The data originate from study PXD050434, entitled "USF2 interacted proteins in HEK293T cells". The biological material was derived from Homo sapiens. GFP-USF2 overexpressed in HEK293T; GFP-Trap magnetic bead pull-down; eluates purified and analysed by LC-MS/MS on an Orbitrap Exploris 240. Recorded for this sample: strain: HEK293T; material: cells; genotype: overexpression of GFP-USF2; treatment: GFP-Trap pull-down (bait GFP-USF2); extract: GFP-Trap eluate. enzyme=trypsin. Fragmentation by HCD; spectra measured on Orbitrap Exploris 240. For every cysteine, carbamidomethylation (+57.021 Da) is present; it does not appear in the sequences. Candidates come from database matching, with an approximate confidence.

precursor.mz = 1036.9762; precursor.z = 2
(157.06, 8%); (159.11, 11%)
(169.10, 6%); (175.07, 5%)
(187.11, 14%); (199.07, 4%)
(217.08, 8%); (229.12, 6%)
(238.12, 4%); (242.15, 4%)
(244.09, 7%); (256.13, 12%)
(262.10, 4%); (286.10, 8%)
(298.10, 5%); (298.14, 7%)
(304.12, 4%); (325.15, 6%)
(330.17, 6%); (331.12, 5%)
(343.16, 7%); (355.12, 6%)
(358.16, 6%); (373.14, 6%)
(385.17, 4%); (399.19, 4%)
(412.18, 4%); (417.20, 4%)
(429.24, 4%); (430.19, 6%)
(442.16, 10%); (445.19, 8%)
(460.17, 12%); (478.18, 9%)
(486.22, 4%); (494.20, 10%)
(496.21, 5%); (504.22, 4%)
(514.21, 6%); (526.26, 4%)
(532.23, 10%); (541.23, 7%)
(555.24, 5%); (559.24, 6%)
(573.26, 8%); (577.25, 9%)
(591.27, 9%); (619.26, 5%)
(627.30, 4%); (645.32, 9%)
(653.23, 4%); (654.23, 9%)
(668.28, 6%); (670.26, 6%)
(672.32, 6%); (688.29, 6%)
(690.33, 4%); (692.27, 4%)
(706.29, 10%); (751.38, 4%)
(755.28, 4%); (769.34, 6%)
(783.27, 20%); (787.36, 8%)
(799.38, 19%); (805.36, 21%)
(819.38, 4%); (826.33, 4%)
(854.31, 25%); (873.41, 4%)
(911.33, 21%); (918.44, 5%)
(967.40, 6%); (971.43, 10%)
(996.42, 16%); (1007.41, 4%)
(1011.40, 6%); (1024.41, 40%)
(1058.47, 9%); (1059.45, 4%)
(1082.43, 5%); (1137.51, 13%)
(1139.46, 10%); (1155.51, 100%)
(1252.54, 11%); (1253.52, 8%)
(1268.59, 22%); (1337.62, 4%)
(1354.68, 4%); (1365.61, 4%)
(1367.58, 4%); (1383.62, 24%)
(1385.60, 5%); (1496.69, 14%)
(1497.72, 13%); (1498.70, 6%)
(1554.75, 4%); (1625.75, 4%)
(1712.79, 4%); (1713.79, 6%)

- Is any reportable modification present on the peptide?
  None to report.

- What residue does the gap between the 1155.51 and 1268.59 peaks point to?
  A gap of 113.08 fits leucine or isoleucine (L/I), residue mass 113.08.

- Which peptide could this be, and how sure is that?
  VSSSSELDLPSGDHCEAGLL
Confidence: 99%

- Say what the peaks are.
  159.11 a2, 169.10 b2-H2O, 187.11 b2, 242.15 int(AGL), 244.09 int(SSS-H2O), 256.13 b3-H2O, 262.10 int(SSS), 330.17 int(SEL), 343.16 b4-H2O, 358.16 int(ELD), 417.20 int(SSEL), 430.19 b5-H2O, 445.19 int(SELD), 494.20 int(PSGDH), 559.24 b6-H2O, 577.25 b6, 654.23 int(PSGDHC), 672.32 b7-H2O, 690.33 b7, 787.36 b8-H2O, 799.38 y7, 805.36 b8, 918.44 b9, 971.43 y9, 1058.47 y10, 1137.51 y11-H2O, 1155.51 y11, 1268.59 y12, 1365.61 y13-H2O, 1383.62 y13, 1496.69 y14, 1625.75 y15, 1712.79 y16, 1713.79 y16 iso1

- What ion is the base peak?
  The peak at m/z 1155.51 comes from y11, that is, the last 11 residues (PSGDHCEAGLL), charge 1+.

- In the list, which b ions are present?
  b2, b6, b7, b8 and b9.

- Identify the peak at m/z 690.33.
  The m/z 690.33 peak is b7, meaning the first 7 residues (VSSSSEL), charge 1+.

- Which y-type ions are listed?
  y7, y9, y10, y11, y12, y13, y14, y15 and y16.